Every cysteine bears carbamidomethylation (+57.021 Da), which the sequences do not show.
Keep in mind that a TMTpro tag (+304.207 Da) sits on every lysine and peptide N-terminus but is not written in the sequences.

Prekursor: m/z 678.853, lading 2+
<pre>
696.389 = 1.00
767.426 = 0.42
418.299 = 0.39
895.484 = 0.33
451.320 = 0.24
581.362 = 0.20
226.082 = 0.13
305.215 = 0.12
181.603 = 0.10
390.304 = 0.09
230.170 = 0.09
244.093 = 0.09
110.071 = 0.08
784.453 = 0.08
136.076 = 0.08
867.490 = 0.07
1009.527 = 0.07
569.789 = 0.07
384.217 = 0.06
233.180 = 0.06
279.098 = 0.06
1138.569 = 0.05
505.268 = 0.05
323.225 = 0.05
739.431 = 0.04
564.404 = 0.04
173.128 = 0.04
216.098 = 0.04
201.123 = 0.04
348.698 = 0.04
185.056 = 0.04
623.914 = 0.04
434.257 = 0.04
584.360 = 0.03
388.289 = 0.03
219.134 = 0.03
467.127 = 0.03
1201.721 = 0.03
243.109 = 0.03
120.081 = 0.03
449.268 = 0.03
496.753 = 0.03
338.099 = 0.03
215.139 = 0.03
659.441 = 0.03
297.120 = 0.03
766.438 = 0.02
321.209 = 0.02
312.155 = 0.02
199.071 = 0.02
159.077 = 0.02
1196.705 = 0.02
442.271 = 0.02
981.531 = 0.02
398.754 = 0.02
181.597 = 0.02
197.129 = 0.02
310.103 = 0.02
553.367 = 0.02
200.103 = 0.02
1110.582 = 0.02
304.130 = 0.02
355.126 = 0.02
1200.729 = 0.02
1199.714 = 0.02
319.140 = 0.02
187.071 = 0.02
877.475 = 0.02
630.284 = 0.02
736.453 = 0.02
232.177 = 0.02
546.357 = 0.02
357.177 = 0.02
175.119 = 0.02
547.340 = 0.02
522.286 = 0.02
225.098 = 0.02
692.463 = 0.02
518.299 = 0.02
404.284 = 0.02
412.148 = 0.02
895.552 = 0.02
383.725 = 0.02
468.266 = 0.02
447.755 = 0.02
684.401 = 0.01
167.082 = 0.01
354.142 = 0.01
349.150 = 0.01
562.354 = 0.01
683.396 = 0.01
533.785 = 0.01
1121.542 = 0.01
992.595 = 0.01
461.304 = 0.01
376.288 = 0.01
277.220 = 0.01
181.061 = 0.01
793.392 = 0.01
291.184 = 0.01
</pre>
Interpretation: IYDAQNELS
Confidence: firm
PTMs: only the fixed ones
Formula: C53[13C]7H94N12[15N]2O21
Monoisotopic mass: 1355.6894 Da
Share of listed intensity explained: 61%
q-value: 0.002
Measured neutral mass: 1355.691 Da
Peptide ends: one end was not made by the enzyme
Order taken from the database: L8-S9
Fragment assignments: [(219.134, "y2"), (418.299, "b1"), (581.362, "b2"), (696.389, "b3"), (767.426, "b4"), (895.484, "b5"), (1009.527, "b6"), (1138.569, "b7"), (201.123, "y2-18"), (877.475, "b5-18"), (1121.542, "b7-17"), (390.304, "a1"), (553.367, "a2"), (739.431, "a4"), (867.490, "a5"), (981.531, "a6"), (1110.582, "a7"), (159.077, "internal DA-28"), (187.071, "internal DA"), (200.103, "internal AQ"), (216.098, "internal NE-28"), (226.082, "internal NE-18"), (243.109, "internal QN"), (244.093, "internal NE"), (279.098, "internal YD"), (357.177, "internal NEL"), (136.076, "imm Y"), (305.215, "cleaved tag")]

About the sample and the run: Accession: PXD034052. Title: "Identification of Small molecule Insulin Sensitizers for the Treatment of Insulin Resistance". Sample from Mus musculus. Conditions of this sample: multiplex: pooled TMTpro-16plex channels of mixed experimental conditions. Digestion of the proteins employed trypsin. Recorded with HCD fragmentation (instrument: Orbitrap Eclipse).